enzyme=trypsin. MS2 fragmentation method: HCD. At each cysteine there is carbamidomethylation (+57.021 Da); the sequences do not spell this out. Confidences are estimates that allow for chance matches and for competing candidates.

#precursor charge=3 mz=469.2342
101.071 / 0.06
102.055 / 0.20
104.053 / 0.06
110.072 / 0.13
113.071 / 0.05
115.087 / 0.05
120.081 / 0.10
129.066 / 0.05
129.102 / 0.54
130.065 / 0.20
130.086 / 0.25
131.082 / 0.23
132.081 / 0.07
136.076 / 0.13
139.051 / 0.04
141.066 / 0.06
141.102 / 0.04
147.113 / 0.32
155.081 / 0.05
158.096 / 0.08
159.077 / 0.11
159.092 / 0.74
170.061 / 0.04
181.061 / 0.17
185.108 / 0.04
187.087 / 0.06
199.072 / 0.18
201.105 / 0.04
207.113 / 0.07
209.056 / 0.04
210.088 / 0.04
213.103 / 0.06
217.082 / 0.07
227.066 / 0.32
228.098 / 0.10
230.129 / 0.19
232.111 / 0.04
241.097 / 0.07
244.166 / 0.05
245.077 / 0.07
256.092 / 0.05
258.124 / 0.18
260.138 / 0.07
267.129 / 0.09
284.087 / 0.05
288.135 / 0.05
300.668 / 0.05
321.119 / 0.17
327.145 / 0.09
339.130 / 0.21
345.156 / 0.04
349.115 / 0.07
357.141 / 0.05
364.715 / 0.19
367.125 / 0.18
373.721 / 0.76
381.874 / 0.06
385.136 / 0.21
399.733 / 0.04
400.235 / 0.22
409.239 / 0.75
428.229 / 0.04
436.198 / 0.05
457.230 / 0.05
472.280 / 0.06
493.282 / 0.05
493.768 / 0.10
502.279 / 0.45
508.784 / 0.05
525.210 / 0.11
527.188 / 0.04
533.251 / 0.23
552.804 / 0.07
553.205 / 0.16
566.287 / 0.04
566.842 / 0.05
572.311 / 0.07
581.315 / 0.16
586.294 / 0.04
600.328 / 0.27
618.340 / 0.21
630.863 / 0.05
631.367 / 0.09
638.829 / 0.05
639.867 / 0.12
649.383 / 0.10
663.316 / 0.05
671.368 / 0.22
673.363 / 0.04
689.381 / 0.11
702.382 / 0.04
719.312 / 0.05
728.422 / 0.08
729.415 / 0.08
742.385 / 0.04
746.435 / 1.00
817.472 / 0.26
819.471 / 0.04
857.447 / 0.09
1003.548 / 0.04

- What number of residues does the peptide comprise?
  It has 12 residues.

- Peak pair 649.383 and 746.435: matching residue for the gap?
  A difference of 97.052 is observed; it matches proline (P), residue mass 97.053.

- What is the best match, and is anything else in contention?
  EDGTWAPMRSKK (confidence 99%)

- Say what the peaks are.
  y6 746.435
y6^2 373.721
y7^2 409.239
Imm-W 159.092
y1-18 129.102
y8^2 502.279
b2-18 227.066
y1 147.113
int(PMRSK) 600.328
y7 817.472
y1-17 130.086
int(GT-28) 131.082
y7-18^2 400.235
b4-18 385.136
a1 102.055
int(WA-28) 230.129
y6-18^2 364.715
int(WA) 258.124
y10^2 581.315
int(GT) 159.077
y5 649.383
y8-17^2 493.768
int(GTW-18) 327.145
y5-18 631.367
y6-18 728.422
y6-17 729.415
a2 217.082
b2 245.077
y9^2 552.804
y10-18^2 572.311
int(TW-28) 260.138
int(GT-18) 141.066
Imm-M 104.053
b3-18 284.087
y11^2 638.829
int(TW) 288.135
y8 1003.548
int(GTW) 345.156

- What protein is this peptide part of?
  E3 SUMO-protein ligase PIAS1 (PIAS1, O75925), residues 409 to 420.

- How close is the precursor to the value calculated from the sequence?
  Using the theoretical m/z of 469.2346, one obtains an error of -0.9 ppm.

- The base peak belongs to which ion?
  The peak at m/z 746.435 comes from y6, that is, the last 6 residues (PMRSKK), charge 1+.